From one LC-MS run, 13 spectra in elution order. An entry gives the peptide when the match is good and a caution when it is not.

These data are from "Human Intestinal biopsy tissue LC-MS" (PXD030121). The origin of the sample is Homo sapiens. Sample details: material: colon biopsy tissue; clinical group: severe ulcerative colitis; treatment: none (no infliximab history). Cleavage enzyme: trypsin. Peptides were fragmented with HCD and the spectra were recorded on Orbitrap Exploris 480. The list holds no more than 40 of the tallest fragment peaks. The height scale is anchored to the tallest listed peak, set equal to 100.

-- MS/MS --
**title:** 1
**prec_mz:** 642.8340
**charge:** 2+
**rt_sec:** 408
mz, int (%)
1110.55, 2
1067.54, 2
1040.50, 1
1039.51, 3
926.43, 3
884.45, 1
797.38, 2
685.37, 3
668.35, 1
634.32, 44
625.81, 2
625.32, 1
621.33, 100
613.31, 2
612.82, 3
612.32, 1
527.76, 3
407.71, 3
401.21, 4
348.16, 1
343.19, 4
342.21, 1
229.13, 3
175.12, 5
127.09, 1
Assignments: {"175.12": "y1 +R", "401.21": "y3 +PE", "685.37": "y5 +QR", "343.19": "y5++", "407.71": "y6++ +E", "229.13": "b2 +GK(+43.01)", "342.21": "b3 +L", "884.45": "b7", "1110.55": "b9 +PE", "668.35": "y5-NH3", "797.38": "y6-NH3", "926.43": "y7-NH3", "1039.51": "y8-NH3", "634.32": "precursor-NH3++"}
Proposed sequence: GK(+43.01)LEEQRPER
Certainty: leaning, 65%
Competing matches: (+43.01)-GKLEEQRPER [doubtful, 25%]
The doubt is over which residue is modified.

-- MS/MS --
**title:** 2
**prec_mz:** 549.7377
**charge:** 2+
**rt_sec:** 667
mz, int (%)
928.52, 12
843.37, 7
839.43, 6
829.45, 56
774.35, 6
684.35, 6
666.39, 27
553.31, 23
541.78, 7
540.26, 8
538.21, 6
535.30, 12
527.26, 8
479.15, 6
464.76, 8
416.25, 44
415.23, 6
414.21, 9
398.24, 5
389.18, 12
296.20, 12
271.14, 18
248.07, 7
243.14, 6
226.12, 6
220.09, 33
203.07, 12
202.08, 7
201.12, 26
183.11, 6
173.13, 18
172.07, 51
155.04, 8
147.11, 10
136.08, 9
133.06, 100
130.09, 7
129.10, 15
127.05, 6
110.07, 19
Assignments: {"133.06": "y1 +N", "220.09": "y2 +S", "538.21": "y6", "201.12": "b2 +VT", "202.08": "y2-H2O", "203.07": "y2-NH3", "183.11": "b2-H2O", "296.20": "b3-H2O", "774.35": "b8-H2O", "173.13": "a2"}
Proposed sequence: VTISC(+57.02)SGSSSN
Certainty: fairly confident, 90%

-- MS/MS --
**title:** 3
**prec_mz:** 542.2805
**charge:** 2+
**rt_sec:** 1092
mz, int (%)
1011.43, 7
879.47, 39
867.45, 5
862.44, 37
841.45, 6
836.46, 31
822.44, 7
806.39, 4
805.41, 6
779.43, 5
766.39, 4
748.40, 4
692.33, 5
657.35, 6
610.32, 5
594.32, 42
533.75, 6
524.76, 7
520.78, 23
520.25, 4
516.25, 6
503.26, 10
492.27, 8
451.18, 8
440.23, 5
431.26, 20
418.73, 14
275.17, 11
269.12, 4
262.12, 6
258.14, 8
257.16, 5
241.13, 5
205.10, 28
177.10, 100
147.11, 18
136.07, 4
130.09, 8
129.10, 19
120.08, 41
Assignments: {"147.11": "y1 +K", "275.17": "y2 +Q", "431.26": "y4 +GV", "594.32": "y5 +Y", "822.44": "y7 +GK(+43.01)", "879.47": "y8 +G", "440.23": "y8++", "205.10": "b2 +GF", "262.12": "b3 +G", "129.10": "y1-H2O", "130.09": "y1-NH3", "257.16": "y2-H2O", "258.14": "y2-NH3", "748.40": "y6-NH3", "805.41": "y7-NH3", "862.44": "y8-NH3", "177.10": "a2", "120.08": "F immonium", "136.07": "Y immonium"}
Proposed sequence: GFGGK(+43.01)YGVQK
Certainty: fairly confident, 90%

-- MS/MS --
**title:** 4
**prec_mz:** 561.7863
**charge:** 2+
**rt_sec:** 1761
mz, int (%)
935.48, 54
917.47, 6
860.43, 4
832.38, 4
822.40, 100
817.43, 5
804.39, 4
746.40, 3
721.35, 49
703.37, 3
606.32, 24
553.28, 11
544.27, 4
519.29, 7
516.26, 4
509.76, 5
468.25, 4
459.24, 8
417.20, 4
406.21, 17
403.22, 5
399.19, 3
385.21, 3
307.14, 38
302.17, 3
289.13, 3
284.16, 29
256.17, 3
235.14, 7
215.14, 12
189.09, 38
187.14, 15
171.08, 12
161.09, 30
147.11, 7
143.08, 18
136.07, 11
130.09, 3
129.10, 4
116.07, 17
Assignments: {"746.40": "y5", "860.43": "y6 +N", "235.14": "a2", "553.28": "precursor-NH3++", "136.07": "Y immonium"}
Proposed sequence: VYNWDVK(+43.01)R
Certainty: doubtful, 35%
Competing matches: ITEWVSVC(+57.02)K with an M+1 precursor [doubtful, 10%]; something else [tentative, 55%]
The fragments do not clearly separate these candidates.

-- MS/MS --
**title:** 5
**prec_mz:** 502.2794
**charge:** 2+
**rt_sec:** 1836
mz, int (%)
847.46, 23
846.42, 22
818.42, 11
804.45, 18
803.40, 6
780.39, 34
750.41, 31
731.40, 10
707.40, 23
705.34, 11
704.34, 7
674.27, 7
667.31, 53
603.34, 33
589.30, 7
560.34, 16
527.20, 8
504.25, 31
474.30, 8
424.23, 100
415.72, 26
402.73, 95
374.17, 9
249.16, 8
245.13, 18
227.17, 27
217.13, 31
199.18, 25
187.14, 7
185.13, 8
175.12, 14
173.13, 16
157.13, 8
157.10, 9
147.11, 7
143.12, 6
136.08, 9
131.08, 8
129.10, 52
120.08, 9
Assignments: {"147.11": "y1 +K", "474.30": "y4 +VK(+43.01)G", "603.34": "y5 +E", "750.41": "y6 +F", "847.46": "y7 +P", "424.23": "y7++", "157.10": "b2 +GV", "415.72": "y7-NH3++", "129.10": "a2", "374.17": "int(PFE)", "120.08": "F immonium"}
Proposed sequence: GVPFEVK(+43.01)GK
Certainty: fairly confident, 85%
Competing matches: something else [doubtful, 15%]

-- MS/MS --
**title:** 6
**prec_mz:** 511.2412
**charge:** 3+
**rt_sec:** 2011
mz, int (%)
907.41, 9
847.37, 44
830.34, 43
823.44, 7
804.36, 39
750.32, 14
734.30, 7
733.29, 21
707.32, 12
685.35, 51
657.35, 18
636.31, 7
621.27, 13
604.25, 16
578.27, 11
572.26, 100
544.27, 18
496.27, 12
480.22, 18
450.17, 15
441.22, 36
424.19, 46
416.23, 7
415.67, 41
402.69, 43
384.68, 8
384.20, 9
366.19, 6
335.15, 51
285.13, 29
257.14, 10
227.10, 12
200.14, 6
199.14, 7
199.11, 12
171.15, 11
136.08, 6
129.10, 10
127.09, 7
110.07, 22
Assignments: {"335.15": "y2 +C(+57.02)R", "450.17": "y3 +D", "621.27": "y4 +K(+43.01)", "750.32": "y5 +E", "847.37": "y6 +P", "424.19": "y6++", "285.13": "b2 +HF", "384.20": "b3 +V", "441.22": "b4 +G", "572.26": "b5 +M", "685.35": "b6 +L", "604.25": "y4-NH3", "733.29": "y5-NH3", "830.34": "y6-NH3", "415.67": "y6-NH3++", "366.19": "b3-H2O", "257.14": "a2", "544.27": "a5", "657.35": "a6", "199.11": "int(PE-CO)", "227.10": "int(PE)", "110.07": "H immonium"}
Proposed sequence: HFVGMLPEK(+43.01)DC(+57.02)R
Certainty: fairly confident, 90%

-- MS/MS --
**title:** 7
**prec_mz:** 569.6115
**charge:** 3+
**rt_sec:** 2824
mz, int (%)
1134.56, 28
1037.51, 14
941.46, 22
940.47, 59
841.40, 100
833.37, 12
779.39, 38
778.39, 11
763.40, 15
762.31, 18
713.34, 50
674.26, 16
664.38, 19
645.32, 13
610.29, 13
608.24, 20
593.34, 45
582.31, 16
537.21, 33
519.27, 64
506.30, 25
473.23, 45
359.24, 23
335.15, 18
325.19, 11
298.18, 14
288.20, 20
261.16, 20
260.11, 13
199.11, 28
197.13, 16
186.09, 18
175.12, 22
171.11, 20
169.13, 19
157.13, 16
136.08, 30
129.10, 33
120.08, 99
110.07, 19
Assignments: {"175.12": "y1 +R", "288.20": "y2 +L", "359.24": "y3 +A", "506.30": "y4 +F", "593.34": "y5 +S", "664.38": "y6 +A", "779.39": "y7 +D", "1037.51": "y9 +FE(-18.01)", "1134.56": "y10 +P", "186.09": "b2 +GQ", "120.08": "F immonium"}
Proposed sequence: GQMQKPFE(-18.01)DASFALR
Certainty: fairly confident, 85%
Competing matches: something else [doubtful, 15%]

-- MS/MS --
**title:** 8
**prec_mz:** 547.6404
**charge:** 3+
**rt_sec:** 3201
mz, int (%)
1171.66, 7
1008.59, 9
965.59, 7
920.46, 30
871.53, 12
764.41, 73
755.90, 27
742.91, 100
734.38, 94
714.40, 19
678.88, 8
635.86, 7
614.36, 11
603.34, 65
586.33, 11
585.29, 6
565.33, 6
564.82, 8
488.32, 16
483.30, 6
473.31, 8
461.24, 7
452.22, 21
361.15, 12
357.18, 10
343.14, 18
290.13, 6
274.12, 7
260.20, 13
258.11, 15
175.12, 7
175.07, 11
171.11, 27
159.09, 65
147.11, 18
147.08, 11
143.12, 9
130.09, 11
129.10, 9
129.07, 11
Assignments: {"147.11": "y1 +K", "260.20": "y2 +I", "473.31": "y4 +NV", "871.53": "y7 +NLK(+43.01)", "1008.59": "y8 +H", "1171.66": "y9 +Y", "586.33": "y9++", "635.86": "y10++ +V", "764.41": "y13++ +GAE", "171.11": "b2 +IG", "129.10": "y1-H2O", "130.09": "y1-NH3", "755.90": "y13-NH3++", "143.12": "a2", "258.11": "int(GAE)", "357.18": "int(GAEV)"}
Proposed sequence: IGAEVYHNLK(+43.01)NVIK
Certainty: fairly confident, 85%
Competing matches: something else [doubtful, 15%]

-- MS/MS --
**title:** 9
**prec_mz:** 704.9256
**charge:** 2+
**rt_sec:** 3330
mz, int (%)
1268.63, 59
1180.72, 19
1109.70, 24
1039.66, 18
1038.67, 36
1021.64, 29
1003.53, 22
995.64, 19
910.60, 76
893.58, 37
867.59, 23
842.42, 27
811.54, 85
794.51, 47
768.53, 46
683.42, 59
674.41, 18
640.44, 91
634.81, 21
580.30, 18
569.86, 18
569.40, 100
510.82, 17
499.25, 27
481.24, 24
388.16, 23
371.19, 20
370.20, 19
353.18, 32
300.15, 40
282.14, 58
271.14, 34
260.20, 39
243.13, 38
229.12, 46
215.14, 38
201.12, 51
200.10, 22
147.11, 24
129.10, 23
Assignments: {"147.11": "y1 +K", "260.20": "y2 +L", "569.40": "y5 +PLV", "640.44": "y6 +A", "811.54": "y7 +K(+43.01)", "910.60": "y8 +V", "1038.67": "y9 +Q", "1109.70": "y10 +A", "229.12": "b2 +EV", "300.15": "b3 +A", "371.19": "b4 +A", "499.25": "b5 +Q", "129.10": "y1-H2O", "794.51": "y7-NH3", "893.58": "y8-NH3", "1021.64": "y9-NH3", "282.14": "b3-H2O", "353.18": "b4-H2O", "481.24": "b5-H2O", "580.30": "b6-H2O", "201.12": "a2", "200.10": "int(AQ)", "271.14": "int(AAQ)", "370.20": "int(VAAQ)"}
Proposed sequence: EVAAQVK(+43.01)APLVLK
Certainty: fairly confident, 90%

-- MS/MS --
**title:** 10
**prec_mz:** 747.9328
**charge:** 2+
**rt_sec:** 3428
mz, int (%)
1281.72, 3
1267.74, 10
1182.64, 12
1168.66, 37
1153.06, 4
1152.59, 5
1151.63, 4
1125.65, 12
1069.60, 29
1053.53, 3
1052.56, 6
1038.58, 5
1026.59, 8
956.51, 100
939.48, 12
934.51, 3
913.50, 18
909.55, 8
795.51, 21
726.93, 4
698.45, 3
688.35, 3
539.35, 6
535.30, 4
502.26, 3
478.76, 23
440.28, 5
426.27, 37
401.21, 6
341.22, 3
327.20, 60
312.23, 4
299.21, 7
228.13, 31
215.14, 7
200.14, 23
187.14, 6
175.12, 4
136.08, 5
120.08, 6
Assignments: {"175.12": "y1 +R", "401.21": "y3 +PE", "502.26": "y4 +T", "956.51": "y8", "478.76": "y8++", "1069.60": "y9 +I", "535.30": "y9++", "1168.66": "y10 +V", "1267.74": "y11 +V", "228.13": "b2 +NL", "327.20": "b3 +V", "426.27": "b4 +V", "539.35": "b5 +I", "939.48": "y8-NH3", "1052.56": "y9-NH3", "1151.63": "y10-NH3", "200.14": "a2", "299.21": "a3", "312.23": "int(LVV)"}
Proposed sequence: NLVVIPK(+43.01)SVTPER
Certainty: fairly confident, 90%

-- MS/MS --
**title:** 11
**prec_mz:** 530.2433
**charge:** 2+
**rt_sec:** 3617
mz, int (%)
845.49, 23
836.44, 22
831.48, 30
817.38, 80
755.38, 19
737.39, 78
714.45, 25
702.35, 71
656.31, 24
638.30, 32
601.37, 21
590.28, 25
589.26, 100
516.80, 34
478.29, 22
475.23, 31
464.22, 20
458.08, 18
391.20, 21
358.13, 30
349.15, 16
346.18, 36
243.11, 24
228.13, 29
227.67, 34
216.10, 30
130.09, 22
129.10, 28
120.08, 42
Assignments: {"346.18": "y3 +GNR", "475.23": "y4 +E", "589.26": "y5 +N", "702.35": "y6 +L", "817.38": "y7 +D", "243.11": "b3 +GGQ", "358.13": "b4 +D", "464.22": "y8-H2O++"}
Proposed sequence: GGQDLNEGNR
Certainty: confident, 99%

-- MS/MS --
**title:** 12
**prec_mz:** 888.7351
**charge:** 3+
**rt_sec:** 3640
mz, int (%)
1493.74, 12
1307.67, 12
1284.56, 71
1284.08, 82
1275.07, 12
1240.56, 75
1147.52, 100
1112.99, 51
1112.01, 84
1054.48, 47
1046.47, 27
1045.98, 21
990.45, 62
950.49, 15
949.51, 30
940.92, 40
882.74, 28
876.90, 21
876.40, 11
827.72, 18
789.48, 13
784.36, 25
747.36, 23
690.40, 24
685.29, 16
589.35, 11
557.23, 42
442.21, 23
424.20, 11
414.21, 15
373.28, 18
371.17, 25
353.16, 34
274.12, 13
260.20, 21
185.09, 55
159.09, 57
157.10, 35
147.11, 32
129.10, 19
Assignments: {"147.11": "y1 +K", "260.20": "y2 +L", "373.28": "y3 +L", "589.35": "y5 +SE", "690.40": "y6 +T", "789.48": "y7 +V", "949.51": "y8 +C(+57.02)", "1307.67": "y11 +DDK", "747.36": "y13++ +GE", "876.40": "y15++ +EE", "940.92": "y16++ +E", "990.45": "y17++ +V", "1054.48": "y18++ +Q", "1112.01": "y19++ +D", "1147.52": "y20++ +A", "1240.56": "y21++ +W", "1284.08": "y22++ +S", "185.09": "b2 +PS", "371.17": "b3 +W", "442.21": "b4 +A", "557.23": "b5 +D", "685.29": "b6 +Q", "784.36": "b7 +V", "129.10": "y1-H2O", "1045.98": "y18-NH3++", "1275.07": "y22-H2O++", "353.16": "b3-H2O", "424.20": "b4-H2O", "157.10": "a2", "414.21": "a4", "882.74": "precursor-H2O+++", "274.12": "int(SW)", "159.09": "W immonium", "876.90": "y15++ isotope"}
Proposed sequence: PSWADQVEEEGEDDKC(+57.02)VTSELLK
Certainty: confident, 99%

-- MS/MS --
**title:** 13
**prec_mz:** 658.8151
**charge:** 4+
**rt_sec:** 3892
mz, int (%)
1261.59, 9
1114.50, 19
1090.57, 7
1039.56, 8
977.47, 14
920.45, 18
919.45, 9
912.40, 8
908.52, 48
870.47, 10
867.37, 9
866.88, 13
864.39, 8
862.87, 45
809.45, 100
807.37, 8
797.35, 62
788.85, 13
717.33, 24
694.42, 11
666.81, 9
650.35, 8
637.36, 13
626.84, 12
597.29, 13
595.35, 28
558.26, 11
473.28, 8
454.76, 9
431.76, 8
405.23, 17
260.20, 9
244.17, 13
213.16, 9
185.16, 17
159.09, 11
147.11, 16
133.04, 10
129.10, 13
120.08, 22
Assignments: {"147.11": "y1 +K", "260.20": "y2 +L", "637.36": "y5 +ETF", "1114.50": "y9", "1261.59": "y10 +F", "666.81": "y11++ +A", "717.33": "y12++ +T", "797.35": "y13++ +C(+57.02)", "862.87": "y14++ +M", "912.40": "y15++ +V", "807.37": "y20+++", "213.16": "b2 +LV", "595.35": "b5 +RPE", "694.42": "b6 +V", "809.45": "b7 +D", "405.23": "b7++", "908.52": "b8 +V", "454.76": "b8++", "1039.56": "b9 +M", "129.10": "y1-H2O", "185.16": "a2", "120.08": "F immonium", "133.04": "C(cam) immonium"}
Proposed sequence: LVRPEVDVMC(+57.02)TAFHD(-18.01)NEETFLK
Certainty: tentative, 45%
Competing matches: LVRPEVDVMC(+57.02)TAFHDNE(-18.01)ETFLK [doubtful, 25%]; LVRPEVDVMC(+57.02)TAFHDNEET(-18.01)FLK [doubtful, 10%]; something else [doubtful, 20%]
The doubt is over which residue is modified.